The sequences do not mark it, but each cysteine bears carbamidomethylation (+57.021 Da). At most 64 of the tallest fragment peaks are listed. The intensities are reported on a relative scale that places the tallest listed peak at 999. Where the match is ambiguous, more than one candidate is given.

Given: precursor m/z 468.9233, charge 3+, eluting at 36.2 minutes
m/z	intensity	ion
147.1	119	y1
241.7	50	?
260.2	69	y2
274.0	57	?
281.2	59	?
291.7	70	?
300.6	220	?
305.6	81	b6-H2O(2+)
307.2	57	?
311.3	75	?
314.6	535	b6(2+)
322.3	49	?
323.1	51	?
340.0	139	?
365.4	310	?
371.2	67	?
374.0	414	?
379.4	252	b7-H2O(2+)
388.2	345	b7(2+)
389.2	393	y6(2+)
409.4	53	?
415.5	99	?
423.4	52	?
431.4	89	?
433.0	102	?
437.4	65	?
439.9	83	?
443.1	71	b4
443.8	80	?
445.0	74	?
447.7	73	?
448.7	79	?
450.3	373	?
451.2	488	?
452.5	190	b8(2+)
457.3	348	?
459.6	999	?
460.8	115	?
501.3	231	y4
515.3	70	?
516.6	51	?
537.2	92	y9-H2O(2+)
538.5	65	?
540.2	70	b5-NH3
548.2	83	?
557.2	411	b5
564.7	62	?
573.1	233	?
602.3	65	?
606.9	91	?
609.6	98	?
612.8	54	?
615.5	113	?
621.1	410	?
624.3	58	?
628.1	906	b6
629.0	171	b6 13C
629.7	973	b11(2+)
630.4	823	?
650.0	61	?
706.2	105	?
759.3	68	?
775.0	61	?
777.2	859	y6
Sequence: KNAENAFEQLLK 0.99
Explained intensity: 44%
Bonds covered: 7 of 11
Species: Trichococcus patagoniensis
Precursor neutral mass: 1403.748 Da
Stretches of unproven order: K1-E4, Q9-L10

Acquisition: Source species: Trichococcus patagoniensis. Recorded for this sample: strain: DSM 18806T; material: cells; treatment: growth at 0 °C; extract: French press lysate, in-gel tryptic digest; fraction: gel slice c. enzyme=trypsin. Precursors were fragmented using CID; instrument: LTQ Orbitrap. Low-resolution MS/MS; allow 0.5 m/z on fragment masses.